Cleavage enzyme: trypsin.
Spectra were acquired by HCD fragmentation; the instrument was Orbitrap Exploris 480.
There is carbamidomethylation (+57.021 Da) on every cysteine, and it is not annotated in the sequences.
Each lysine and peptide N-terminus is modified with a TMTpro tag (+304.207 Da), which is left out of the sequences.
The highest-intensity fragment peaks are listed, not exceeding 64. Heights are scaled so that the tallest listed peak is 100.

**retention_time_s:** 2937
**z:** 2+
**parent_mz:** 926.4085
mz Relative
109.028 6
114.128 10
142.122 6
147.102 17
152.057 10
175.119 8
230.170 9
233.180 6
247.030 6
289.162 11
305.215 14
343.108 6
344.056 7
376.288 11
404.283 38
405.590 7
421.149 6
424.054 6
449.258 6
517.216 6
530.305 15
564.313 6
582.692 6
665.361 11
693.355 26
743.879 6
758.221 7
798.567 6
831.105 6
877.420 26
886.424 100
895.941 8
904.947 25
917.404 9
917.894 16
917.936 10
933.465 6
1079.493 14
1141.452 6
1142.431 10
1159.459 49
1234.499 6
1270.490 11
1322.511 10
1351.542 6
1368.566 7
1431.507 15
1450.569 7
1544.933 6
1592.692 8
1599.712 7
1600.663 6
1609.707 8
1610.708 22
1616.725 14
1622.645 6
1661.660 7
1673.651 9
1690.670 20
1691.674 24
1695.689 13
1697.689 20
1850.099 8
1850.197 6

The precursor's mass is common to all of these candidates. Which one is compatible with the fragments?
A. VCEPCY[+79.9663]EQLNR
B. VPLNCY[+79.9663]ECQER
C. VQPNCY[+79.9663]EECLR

A - VCEPCY[+79.9663]EQLNR. Looking at matched b and y ions, we get 9 for A, 2 for B and 2 for C.

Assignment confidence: 99%
Peak annotations: 175.119 is y1 | 289.162 is y2 | 305.215 is tag ion | 376.288 is a1 | 404.283 is b1 | 530.305 is y4 | 564.313 is b2 | 665.361 is a3 | 693.355 is b3 | 758.221 is PCY[+79.9663]EQ internal | 877.420 is prec-H3PO4(2+) | 917.404 is prec-H2O(2+) | 917.894 is prec-NH3(2+) | 1141.452 is y8-H2O | 1142.431 is y8-NH3 | 1159.459 is y8 | 1270.490 is y9-H2O | 1322.511 is b7 | 1431.507 is y10-NH3 | 1450.569 is b8